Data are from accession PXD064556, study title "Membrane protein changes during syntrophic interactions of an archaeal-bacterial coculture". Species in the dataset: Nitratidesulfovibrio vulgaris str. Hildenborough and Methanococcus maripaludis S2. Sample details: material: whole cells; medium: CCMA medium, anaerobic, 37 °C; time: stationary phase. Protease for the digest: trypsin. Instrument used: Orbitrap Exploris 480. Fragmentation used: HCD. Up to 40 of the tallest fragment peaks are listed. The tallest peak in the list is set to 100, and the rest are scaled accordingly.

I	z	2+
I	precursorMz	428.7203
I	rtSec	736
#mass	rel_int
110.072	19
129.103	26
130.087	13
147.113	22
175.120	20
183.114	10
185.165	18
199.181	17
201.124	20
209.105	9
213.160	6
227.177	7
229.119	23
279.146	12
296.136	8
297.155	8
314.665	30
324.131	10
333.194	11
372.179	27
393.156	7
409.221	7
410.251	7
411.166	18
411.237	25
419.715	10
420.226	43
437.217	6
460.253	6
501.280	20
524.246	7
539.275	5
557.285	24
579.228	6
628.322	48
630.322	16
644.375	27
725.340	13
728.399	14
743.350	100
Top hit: LDAHSWK
Reliability: 0.99
Modified residues: none | Molecular formula: C39H57N11O11 | Monoisotopic mass: 855.4239 Da | Bonds covered: 6 of 6 | From protein: Glutamine--fructose-6-phosphate aminotransferase [isomerizing] (glmS, Q726F2) | Neutral mass: 855.426 Da
Fragment annotation:
y_6: 743.350
y_5: 628.322
y_3: 420.226
y_5²⁺: 314.665
y_6²⁺: 372.179
y_1-H2O: 129.103
y_4: 557.285
b_2: 229.119
y_1: 147.113
a_2: 201.124
immonium H: 110.072
int(DAHS): 411.166
y_6-H2O: 725.340
y_1-NH3: 130.087
y_4²⁺: 279.146
y_2: 333.194
parent-H2O²⁺: 419.715
int(DAH): 324.131
int(AH): 209.105
int(AHS): 296.136
b_5: 524.246
a_4: 409.221
b_4: 437.217
y_4-H2O: 539.275